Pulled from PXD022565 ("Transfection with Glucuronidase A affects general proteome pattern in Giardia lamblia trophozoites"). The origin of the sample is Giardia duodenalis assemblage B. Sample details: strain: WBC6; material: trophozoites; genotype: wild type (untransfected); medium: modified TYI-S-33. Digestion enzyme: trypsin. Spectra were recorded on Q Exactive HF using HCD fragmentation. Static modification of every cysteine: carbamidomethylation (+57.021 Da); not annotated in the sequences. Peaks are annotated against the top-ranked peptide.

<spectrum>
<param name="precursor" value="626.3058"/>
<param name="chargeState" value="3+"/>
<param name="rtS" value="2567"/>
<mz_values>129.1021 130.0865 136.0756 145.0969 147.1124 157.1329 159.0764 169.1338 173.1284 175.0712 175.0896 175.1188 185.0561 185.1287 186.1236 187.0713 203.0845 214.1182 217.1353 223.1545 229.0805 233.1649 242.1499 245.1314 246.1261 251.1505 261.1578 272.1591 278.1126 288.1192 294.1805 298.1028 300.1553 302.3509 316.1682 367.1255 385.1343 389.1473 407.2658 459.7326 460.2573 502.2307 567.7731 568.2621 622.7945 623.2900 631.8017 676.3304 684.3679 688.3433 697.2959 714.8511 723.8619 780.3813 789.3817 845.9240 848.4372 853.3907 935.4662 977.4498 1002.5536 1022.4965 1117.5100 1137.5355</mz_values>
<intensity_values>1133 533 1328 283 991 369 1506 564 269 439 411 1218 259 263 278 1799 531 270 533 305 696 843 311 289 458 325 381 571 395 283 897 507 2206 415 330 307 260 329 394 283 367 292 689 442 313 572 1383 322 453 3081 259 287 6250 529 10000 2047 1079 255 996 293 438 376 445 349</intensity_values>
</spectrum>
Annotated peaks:
- 175.1188: y1 +R
- 460.2573: y3 +RE
- 676.3304: y5 +SE
- 459.7326: y7^2+ +LE
- 567.7731: y9^2+ +SE
- 631.8017: y10^2+ +Q
- 688.3433: y11^2+ +L
- 723.8619: y12^2+ +A
- 789.3817: y13^2+ +M
- 845.9240: y14^2+ +I
- 187.0713: b2 +DA
- 300.1553: b3 +I
- 502.2307: b5 +MA
- 1117.5100: y9-NH3
- 622.7945: y10-H2O^2+
- 623.2900: y10-NH3^2+
- 714.8511: y12-H2O^2+
- 780.3813: y13-H2O^2+
- 159.0764: a2
- 272.1591: a3
- 157.1329: int(AI-CO)
- 175.0896: int(MA-CO)
- 185.1287: int(AI)
- 203.0845: int(MA)
- 217.1353: int(IM-CO)
- 242.1499: int(LQ)
- 245.1314: int(IM)
- 316.1682: int(AIM)
Candidate: DAIMALQSELESERER 99%
PTMs: none
Elemental formula: C76H129N23O30S
Calculated monoisotopic mass: 1875.8996 Da
Mass error: -2.2 ppm
Intensity explained: 67%
Cleavages seen: 10 of 15
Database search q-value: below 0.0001
Order not fixed by the main ion series: D1-A2, S8-E9, L10-E11, S12-E13, R14-E15